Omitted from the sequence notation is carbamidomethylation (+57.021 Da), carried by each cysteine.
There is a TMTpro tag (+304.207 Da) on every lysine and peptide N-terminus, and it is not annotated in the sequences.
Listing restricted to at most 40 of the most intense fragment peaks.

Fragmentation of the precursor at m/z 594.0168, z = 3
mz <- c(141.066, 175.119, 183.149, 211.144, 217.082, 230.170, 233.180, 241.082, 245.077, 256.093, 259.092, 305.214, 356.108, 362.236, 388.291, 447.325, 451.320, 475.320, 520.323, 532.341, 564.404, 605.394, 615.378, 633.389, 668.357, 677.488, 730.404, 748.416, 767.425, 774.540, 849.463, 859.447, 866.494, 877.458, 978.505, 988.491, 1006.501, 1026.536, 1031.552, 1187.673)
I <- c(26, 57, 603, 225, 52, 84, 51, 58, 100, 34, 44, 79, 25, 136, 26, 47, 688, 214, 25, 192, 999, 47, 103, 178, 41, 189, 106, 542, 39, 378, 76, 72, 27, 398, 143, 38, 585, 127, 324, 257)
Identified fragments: internal-PI-CO 183.149 | internal-PI 211.144 | internal-TD 217.082 | internal-EE-H2O 241.082 | internal-DE 245.077 | internal-EE 259.092 | whole tag 305.214 | b(1) 362.236 | a(2) 447.325 | y(1) 451.320 | b(2) 475.320 | b(3) 532.341 | y(2) 564.404 | a(4) 605.394 | b(4)-H2O 615.378 | b(4) 633.389 | y(3) 677.488 | b(5)-H2O 730.404 | b(5) 748.416 | y(4) 774.540 | a(6) 849.463 | b(6)-H2O 859.447 | b(6) 877.458 | a(7) 978.505 | b(7)-H2O 988.491 | b(7) 1006.501
Proposed peptides:
#1 GLGTDEEPILK, confident
Monoisotopic mass: 1779.0275 Da
Error: +0.6 ppm
Intensity explained: 85%
Cleavages seen: 10 of 10
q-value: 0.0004
Precursor neutral mass: 1779.029 Da

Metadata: Organism of origin: Python bivittatus. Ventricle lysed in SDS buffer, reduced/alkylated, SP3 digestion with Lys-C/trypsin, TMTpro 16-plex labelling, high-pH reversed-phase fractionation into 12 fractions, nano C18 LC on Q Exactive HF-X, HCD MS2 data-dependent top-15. Digested with trypsin. Instrument of acquisition: Q Exactive HF-X. These are deconvoluted peaks, so an ion of higher charge, the precursor included, can appear at its 1+ m/z.